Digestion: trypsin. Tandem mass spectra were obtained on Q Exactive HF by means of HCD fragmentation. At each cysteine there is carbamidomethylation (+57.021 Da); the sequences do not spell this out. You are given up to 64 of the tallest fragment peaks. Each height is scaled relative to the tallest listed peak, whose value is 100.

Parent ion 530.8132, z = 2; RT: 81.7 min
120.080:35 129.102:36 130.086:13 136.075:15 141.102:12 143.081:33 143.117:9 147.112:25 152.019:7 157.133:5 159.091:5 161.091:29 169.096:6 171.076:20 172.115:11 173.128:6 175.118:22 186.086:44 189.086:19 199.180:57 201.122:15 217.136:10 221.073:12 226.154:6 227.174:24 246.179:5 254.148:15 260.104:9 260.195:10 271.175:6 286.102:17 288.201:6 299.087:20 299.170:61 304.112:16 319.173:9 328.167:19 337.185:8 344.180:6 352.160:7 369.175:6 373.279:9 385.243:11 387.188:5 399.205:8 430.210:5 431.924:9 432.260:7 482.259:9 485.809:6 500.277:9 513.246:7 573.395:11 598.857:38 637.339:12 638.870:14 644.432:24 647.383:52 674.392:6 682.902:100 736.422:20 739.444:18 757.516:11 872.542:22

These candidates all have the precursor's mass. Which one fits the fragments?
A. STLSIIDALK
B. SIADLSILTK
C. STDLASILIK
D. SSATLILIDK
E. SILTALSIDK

C: STDLASILIK. Totals of matched b and y ions: 4 for A, 4 for B, 9 for C, 1 for D and 2 for E.

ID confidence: 0.99
Matched peaks: 129.102 is y1-H2O; 130.086 is y1-NH3; 147.112 is y1; 161.091 is a2; 171.076 is b2-H2O; 189.086 is b2; 260.195 is y2; 286.102 is b3-H2O; 304.112 is b3; 373.279 is y3; 385.243 is internal-LASI; 387.188 is internal-DLAS; 573.395 is y5; 644.432 is y6; 757.516 is y7; 872.542 is y8